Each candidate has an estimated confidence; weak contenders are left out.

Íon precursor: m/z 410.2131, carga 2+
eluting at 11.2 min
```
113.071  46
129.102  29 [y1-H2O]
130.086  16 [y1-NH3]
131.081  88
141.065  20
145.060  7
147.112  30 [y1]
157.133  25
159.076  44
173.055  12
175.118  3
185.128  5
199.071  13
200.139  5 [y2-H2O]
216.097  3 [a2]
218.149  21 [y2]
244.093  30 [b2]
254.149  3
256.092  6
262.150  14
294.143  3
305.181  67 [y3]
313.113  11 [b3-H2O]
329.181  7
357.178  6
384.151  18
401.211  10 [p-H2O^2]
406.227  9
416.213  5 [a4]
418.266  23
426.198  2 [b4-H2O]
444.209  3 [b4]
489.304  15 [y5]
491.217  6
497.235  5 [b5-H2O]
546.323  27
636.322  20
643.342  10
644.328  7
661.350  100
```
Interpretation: QDSLASAK
Conf.: 99%
Modifications: none
Formula: C33H58N10O14
Calculated mass: 818.4134 Da
Precursor mass error: -2.1 ppm
Intensity explained: 33%
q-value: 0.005
Stretches of unproven order: Q1-D2

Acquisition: Digestion of the proteins employed trypsin. Source instrument: Q Exactive.